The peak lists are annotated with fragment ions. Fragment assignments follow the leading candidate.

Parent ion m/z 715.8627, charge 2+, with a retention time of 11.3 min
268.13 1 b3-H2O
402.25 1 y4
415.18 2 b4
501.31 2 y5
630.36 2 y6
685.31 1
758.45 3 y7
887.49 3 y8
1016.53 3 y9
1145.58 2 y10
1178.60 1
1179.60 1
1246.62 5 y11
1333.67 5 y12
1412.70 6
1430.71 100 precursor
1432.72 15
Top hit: PSTEEEKEVGGLR 0.99
Modified residues: none; Calculated mass: 1429.7049 Da; Share of listed intensity explained: 84%; Bonds covered: 9 of 12; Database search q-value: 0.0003; From protein: Zinc transporter SLC39A7 (Slc39a7, Q31125); Residues: 282-294; Taxon: Mus musculus; Stretches of unproven order: G10-R13

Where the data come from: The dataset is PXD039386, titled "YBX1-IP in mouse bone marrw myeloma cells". This one is from Mus musculus. Experimental condition: material: bone marrow myeloma cells; treatment: immunoprecipitation with anti-YBX1 antibody; extract: YBX1 immunoprecipitate, in-gel trypsin digest. Digestion protease: trypsin. Instrument: Q Exactive HF; fragmentation: CID.